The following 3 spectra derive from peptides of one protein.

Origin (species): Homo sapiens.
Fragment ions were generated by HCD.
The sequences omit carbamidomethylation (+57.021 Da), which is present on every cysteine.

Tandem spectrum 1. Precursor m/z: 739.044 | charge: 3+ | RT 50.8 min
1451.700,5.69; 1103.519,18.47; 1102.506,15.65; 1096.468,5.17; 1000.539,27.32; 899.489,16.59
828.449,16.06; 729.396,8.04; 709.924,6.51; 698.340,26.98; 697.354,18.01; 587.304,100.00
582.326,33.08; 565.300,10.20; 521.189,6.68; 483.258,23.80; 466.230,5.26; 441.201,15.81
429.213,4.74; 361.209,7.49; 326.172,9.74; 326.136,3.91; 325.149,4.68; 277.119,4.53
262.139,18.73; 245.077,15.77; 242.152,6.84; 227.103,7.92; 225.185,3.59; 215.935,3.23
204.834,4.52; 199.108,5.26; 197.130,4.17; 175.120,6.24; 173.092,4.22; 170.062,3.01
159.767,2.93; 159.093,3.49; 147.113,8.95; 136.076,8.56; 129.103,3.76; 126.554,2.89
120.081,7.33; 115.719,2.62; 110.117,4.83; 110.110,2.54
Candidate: PGTNLVFEDEITALQPEVDK [0.99]
Interpreted peaks:
587.304 y5
582.326 b6
1000.539 y9
698.340 y6-NH3
483.258 b5
262.139 y2
1103.519 b10 M+1
697.354 y6-H2O
899.489 y8
828.449 y7
441.201 int. PEVD
245.077 int. ED
1102.506 b10
565.300 b6-NH3
326.172 int. PEV
147.113 y1
729.396 b7
227.103 int. PE
361.209 y3
120.081 F immonium
242.152 int. LQ
521.189 int. FEDE
466.230 b5-NH3
199.108 int. PE-CO
277.119 int. FE
173.092 int. TA
129.103 y1-H2O

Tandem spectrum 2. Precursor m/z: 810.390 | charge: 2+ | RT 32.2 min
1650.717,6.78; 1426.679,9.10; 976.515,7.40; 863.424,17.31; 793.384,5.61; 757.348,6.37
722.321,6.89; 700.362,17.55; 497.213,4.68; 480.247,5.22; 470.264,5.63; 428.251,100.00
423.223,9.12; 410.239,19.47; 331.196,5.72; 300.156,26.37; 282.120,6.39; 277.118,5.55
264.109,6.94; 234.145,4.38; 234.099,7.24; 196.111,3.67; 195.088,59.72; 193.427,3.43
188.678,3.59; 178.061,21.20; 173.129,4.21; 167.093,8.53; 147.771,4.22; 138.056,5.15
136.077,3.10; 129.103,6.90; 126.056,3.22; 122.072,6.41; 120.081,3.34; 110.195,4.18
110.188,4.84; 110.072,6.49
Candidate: GHSNTFLYTGNPPSK [0.90]
Interpreted peaks:
428.251 y4
195.088 b2
410.239 y4-H2O
700.362 y7
863.424 y8
167.093 a2
976.515 y9
264.109 b3-H2O
129.103 y1-H2O
110.072 H immonium
282.120 b3
331.196 y3
480.247 y9-NH3++
497.213 b5
234.145 y2
120.081 F immonium
136.077 Y immonium

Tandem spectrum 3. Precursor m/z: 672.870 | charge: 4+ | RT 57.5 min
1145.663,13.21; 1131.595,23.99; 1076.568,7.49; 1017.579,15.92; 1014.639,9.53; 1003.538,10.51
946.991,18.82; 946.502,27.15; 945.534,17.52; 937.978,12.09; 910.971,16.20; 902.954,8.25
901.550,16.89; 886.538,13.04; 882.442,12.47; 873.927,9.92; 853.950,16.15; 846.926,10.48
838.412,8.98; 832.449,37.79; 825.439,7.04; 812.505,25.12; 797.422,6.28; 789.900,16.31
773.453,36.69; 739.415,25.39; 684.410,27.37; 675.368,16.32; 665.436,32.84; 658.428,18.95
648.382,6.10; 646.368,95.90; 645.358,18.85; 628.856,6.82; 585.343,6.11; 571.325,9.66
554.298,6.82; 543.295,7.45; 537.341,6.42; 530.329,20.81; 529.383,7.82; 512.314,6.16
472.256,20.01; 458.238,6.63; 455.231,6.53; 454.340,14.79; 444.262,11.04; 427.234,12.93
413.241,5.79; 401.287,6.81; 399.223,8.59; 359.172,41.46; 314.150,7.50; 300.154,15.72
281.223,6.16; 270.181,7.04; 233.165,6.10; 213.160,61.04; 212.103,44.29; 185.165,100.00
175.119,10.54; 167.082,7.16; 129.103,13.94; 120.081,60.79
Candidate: KVILPNFLANGGDGFQMIKDELLR [0.99]
Interpreted peaks:
120.081 F immonium
359.172 int. PNF
773.453 y6
665.436 b6
812.505 b7
530.329 y4
472.256 int. LPNF
645.358 y5
675.368 y11++
789.900 y14++
1017.579 y8
454.340 b4
886.538 y7
882.442 y16++
175.119 y1
846.926 y15++
873.927 y16-NH3++
838.412 y15-NH3++
543.295 int. PNFLA
401.287 y3

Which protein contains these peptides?
5'-nucleotidase (NT5E, P21589).

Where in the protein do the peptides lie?
PGTNLVFEDEITALQPEVDK (187-206), GHSNTFLYTGNPPSK (242-256), KVILPNFLANGGDGFQMIKDELLR (494-517).

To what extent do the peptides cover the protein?
Coverage: 59 of 574 residues, 10%.